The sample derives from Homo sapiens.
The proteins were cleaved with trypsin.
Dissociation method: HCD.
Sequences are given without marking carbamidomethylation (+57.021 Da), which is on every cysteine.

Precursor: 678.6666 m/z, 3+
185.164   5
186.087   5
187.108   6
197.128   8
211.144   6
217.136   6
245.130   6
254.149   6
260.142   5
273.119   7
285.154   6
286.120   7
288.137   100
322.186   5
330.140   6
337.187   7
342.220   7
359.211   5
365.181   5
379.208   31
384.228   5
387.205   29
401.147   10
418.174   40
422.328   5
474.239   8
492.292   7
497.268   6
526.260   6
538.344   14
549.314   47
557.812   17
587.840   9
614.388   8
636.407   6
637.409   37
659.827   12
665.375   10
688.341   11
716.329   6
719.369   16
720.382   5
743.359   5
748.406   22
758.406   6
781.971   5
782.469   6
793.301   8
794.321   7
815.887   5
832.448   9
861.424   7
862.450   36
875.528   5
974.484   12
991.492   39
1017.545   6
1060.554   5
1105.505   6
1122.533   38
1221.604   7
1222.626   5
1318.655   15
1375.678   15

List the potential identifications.
[+43.0058]-MLVSGQGPVMENAQGLGFR (prob. 99%)

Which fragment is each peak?
- 322.19: y2+ +FR
- 379.21: y3+ +G
- 492.29: y4+ +L
- 549.31: y5+ +G
- 748.41: y7+ +AQ
- 862.45: y8+ +N
- 991.49: y9+ +E
- 1122.53: y10+ +M
- 1221.60: y11+ +V
- 1318.66: y12+ +P
- 659.83: y12++
- 1375.68: y13+ +G
- 688.34: y13++
- 288.14: b2+ +[+43.0058]-ML
- 387.21: b3+ +V
- 474.24: b4+ +S
- 1105.51: y10-NH3+
- 743.36: y14-H2O++
- 815.89: y16-NH3++
- 260.14: a2+
- 359.21: a3+
- 186.09: internal GQ
- 187.11: internal VS
- 197.13: internal PV
- 254.15: internal GPV
- 273.12: internal SGQ
- 330.14: internal SGQG

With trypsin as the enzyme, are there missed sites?
No missed cleavages.

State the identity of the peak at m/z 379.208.
For m/z 379.208, the assignment is y3+: the last 3 residues (GFR), charge 1+.